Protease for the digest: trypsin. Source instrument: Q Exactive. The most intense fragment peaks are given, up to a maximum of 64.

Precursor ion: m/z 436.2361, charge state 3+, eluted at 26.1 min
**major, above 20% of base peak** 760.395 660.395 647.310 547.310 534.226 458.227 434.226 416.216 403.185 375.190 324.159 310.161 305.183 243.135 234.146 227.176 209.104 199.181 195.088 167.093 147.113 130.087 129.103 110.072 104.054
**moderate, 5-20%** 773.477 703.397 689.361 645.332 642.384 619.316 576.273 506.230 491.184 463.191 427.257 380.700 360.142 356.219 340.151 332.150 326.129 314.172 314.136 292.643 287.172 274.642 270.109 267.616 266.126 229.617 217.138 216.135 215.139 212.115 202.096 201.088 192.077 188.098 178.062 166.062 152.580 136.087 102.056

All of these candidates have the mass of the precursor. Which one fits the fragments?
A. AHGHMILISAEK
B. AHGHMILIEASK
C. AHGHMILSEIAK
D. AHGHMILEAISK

B, AHGHMILIEASK. Counting the matched b and y ions gives 15 for A, 17 for B, 14 for C and 15 for D.

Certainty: 99%
Fragment matches: 147.113 y1 | 234.146 y2 | 305.183 y3 | 434.226 y4 | 547.310 y5 | 660.395 y6 | 773.477 y7 | 209.104 b2 | 266.126 b3 | 403.185 b4 | 202.096 b4++ | 534.226 b5 | 267.616 b5++ | 647.310 b6 | 324.159 b6++ | 760.395 b7 | 380.700 b7++ | 129.103 y1-H2O | 130.087 y1-NH3 | 216.135 y2-H2O | 287.172 y3-H2O | 416.216 y4-H2O | 642.384 y6-H2O | 375.190 a4 | 506.230 a5 | 619.316 a6 | 167.093 internal HG-CO | 195.088 internal HG | 199.181 internal IL-CO | 201.088 internal EA | 215.139 internal IE-CO | 227.176 internal IL | 243.135 internal IE | 314.172 internal IEA | 326.129 internal GHM | 332.150 internal HGH | 356.219 internal LIE | 427.257 internal LIEA | 463.191 internal HGHM | 102.056 Imm-E | 104.054 Imm-M | 110.072 Imm-H